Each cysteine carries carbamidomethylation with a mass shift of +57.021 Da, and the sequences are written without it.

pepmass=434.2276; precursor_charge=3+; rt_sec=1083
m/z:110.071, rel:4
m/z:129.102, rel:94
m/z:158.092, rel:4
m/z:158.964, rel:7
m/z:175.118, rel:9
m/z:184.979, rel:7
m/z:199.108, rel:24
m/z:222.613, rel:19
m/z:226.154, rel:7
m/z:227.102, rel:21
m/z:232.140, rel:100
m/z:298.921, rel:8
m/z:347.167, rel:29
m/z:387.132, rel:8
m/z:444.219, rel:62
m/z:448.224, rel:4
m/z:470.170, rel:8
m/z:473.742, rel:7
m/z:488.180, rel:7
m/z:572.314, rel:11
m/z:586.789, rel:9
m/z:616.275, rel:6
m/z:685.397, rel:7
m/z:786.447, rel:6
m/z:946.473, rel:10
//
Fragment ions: 158.092 = y1-NH3, 175.118 = y1, 199.108 = PE-CO internal, 222.613 = y4 2+, 226.154 = b2, 227.102 = PE internal, 232.140 = y2, 347.167 = y3, 387.132 = PEC internal, 444.219 = y4, 473.742 = y8 2+, 488.180 = PECT internal, 572.314 = y5, 586.789 = y10 2+, 616.275 = b5, 685.397 = y6, 786.447 = y7, 946.473 = y8
Candidate peptides:
1. KPECTIKPN(+0.98)GR - 0.99
Modified residues: deamidation on N9; Calculated mass: 1299.6605 Da; Precursor mass error: +0.3 ppm; Matched intensity: 72%; Bonds covered: 10 of 10; From protein: Retinoic acid receptor responder protein 2 (Rarres2, Q9DD06); Precursor neutral mass: 1299.661 Da; Order not fixed by the main ion series: none

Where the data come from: The sample derives from Mus musculus. Citrated plasma diluted, heparin affinity chromatography, 2 M NaCl eluate adsorbed on StrataClean beads, on-bead trypsin digestion, yeast enolase spike; nanoLC C18 2 h gradient, Q Exactive top10 data-dependent acquisition, Top3 label-free quantification. The sample: strain: CD1; material: plasma; extract: heparin-bound fraction; health: normal pancreas. Enzyme used for proteolysis: trypsin. Source instrument: Q Exactive.